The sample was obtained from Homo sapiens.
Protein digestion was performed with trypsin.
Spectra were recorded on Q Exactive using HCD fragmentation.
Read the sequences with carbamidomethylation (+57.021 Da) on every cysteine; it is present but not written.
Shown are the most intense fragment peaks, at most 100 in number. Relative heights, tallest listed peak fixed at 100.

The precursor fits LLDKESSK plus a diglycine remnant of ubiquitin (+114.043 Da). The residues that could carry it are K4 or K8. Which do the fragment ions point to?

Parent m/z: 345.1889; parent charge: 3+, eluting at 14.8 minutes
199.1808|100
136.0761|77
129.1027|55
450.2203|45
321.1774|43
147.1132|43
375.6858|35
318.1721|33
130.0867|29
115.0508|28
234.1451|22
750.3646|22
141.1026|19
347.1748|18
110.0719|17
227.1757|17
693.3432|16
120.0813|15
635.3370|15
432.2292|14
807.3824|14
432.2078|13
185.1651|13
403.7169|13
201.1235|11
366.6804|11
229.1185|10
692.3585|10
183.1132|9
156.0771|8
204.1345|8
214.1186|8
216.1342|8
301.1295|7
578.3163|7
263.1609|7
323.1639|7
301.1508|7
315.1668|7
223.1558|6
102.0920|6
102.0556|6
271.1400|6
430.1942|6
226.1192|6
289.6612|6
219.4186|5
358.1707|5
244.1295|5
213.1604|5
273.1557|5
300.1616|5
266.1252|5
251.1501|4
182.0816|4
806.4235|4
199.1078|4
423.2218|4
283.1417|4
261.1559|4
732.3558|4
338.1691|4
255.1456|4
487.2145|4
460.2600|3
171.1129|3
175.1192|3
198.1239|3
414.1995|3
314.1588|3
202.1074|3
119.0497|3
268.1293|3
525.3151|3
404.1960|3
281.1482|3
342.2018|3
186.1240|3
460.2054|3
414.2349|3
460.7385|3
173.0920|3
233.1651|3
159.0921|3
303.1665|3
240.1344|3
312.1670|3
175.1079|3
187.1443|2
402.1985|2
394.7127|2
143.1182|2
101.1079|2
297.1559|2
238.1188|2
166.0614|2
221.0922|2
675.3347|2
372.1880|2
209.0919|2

The modification resides on K4; written in full, LLDK[GG]ESSK. Agreement with y1+ at 147.1132, y3+ at 321.1774 and y4+ at 450.2203 is found for K4 but not for K8.

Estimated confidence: confident, 99%
Fragment matches:
mz,ion
147.1132,y1+
234.1451,y2+
321.1774,y3+
450.2203,y4+
692.3585,y5+
807.3824,y6+
404.1960,y6++
460.7385,y7++
227.1757,b2+
342.2018,b3+
129.1027,y1-H2O+
130.0867,y1-NH3+
216.1342,y2-H2O+
303.1665,y3-H2O+
432.2078,y4-H2O+
675.3347,y5-NH3+
338.1691,y5-NH3++
199.1808,a2+
487.2145,DK[GG]E internal
101.1079,imm(K)
102.0556,imm(E)